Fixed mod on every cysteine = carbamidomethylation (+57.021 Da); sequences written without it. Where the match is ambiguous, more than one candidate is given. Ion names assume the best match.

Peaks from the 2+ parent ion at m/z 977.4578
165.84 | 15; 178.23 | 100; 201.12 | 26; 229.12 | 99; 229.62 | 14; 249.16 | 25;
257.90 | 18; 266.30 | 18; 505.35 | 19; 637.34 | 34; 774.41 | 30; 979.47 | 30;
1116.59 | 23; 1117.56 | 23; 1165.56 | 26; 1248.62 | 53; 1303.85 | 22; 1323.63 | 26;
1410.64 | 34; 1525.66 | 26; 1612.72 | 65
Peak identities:
y5	637.34
y8 +NLD	979.47
y10 +DA	1165.56
y12 +GT	1323.63
y13 +S	1410.64
y14 +D	1525.66
y15 +S	1612.72
b2 +VE	229.12
a2	201.12
Peptide: VELSDSGTDANLDLSRFD
Probability: 90%
Theoretical neutral mass: 1952.8963 Da; Precursor mass error: +2.4 ppm; Explained intensity: 50%; Backbone bonds with an ion: 8 of 17; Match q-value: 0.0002; Protein: Methyltransferase C9orf114 (LOC113500439, A0A7E5W8N0); Residues: 387-404; Protein's organism: Trichoplusia ni; Measured neutral mass: 1952.901 Da; Residues the ladder does not order: V1-E2, G7-T8, D9-A10, N11-D13, L14-D18

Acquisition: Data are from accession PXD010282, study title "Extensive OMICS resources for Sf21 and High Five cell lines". Species in the dataset: Spodoptera frugiperda and Trichoplusia ni. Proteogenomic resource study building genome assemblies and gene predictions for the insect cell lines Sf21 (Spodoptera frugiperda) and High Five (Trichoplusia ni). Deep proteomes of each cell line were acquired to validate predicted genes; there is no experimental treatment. Conditions of this sample: strain: High Five; material: cells; extract: tryptic peptides, high pH reversed-phase prefractionated; method: MaxQuant Andromeda peak list, HCD FTMS. The peptides come from proteins digested with trypsin. Fragment peaks have been charge-reduced to 1+ wherever their charge could be determined.